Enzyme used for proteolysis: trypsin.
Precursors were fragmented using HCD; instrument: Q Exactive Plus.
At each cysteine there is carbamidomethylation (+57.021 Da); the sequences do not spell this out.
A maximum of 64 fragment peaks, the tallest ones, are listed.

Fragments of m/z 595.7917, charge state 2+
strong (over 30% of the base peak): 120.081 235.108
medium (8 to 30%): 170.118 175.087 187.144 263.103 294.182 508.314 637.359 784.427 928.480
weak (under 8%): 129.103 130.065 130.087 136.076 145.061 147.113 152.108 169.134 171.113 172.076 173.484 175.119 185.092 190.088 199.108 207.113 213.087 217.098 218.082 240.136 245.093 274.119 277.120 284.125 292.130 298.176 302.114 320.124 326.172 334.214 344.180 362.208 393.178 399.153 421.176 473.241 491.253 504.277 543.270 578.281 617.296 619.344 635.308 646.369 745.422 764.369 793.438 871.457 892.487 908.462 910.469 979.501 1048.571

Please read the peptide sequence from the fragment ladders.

Precursor m/z 595.7917, charge 2+, neutral mass 1189.569 Da.

y series, read from the C-terminus, beginning at water plus a proton (19.018):
y1 147.113: +128.095 = K
y2 294.182: +147.069 = F
y? 508.314: +214.132 = a gap consistent with L/I + T
y? 637.359: +129.045 = E
y? 784.427: +147.068 = F
y? 871.457: +87.030 = S
y? 928.480: +57.023 = G
Remaining mass between the last y ion and MH+: 262.10 = a gap consistent with D + F, or M + M

The b series is read from the N-terminus and starts from a proton (1.007):
b2 263.103: +262.096 = a gap consistent with D + F, or M + M
b3 320.124: +57.021 = G

Putting the steps together: <262.096>GSFE<214.132>FK. This is not a full sequence.

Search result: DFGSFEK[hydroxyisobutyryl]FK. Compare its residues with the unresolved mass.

DF weighs 262.095, for the gap of 262.096.
K[hydroxyisobutyryl] weighs 214.132, for the gap of 214.132.
Total: 1189.566 Da calculated, 1189.569 Da from the precursor.

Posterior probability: 0.90
Annotation:
  235.11 a2
  120.08 imm(F)
  928.48 y7
  263.10 b2
  508.31 y3
  294.18 y2
  637.36 y4
  784.43 y5
  871.46 y6
  320.12 b3
  491.25 int FEK[hydroxyisobutyryl]
  147.11 y1
  129.10 y1-H2O
  326.17 int EK[hydroxyisobutyryl]-H2O
  334.21 int K[hydroxyisobutyryl]F-CO
  344.18 int EK[hydroxyisobutyryl]
  910.47 y7-H2O
  130.09 y1-NH3
  619.34 y4-H2O
  277.12 int FE
  421.18 int GSFE
  473.24 int FEK[hydroxyisobutyryl]-H2O
  362.21 int K[hydroxyisobutyryl]F
  245.09 b2-H2O
  292.13 a3
  578.28 int SFEK[hydroxyisobutyryl]
  302.11 b3-H2O
  145.06 int GS